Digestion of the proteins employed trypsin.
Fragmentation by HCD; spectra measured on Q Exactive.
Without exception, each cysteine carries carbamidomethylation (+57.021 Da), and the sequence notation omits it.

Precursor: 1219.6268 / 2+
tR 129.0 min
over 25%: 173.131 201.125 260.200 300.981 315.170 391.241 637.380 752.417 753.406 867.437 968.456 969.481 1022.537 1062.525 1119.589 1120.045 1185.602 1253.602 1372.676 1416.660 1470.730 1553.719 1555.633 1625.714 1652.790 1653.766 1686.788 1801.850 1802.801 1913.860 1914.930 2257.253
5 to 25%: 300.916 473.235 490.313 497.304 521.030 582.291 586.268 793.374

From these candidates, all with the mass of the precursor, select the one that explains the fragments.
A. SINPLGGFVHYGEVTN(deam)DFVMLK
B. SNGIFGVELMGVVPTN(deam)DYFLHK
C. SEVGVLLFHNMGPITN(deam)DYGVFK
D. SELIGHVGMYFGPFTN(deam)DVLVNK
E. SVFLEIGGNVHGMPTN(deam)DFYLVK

Select A (SINPLGGFVHYGEVTN(deam)DFVMLK). Ion types: b and y; matched: 18 for A, 0 for B, 0 for C, 1 for D and 0 for E.

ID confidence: 0.90
Fragment matches:
173.13  a2+
201.13  b2+
260.20  y2+
315.17  b3+
391.24  y3+
490.31  y4+
637.38  y5+
867.44  y7+
968.46  y8+
1022.54  b10+
1062.53  y19++
1185.60  b11+
1253.60  y11+
1416.66  y12+
1470.73  b14+
1553.72  y13+
1652.79  y14+
1686.79  b16+
1801.85  b17+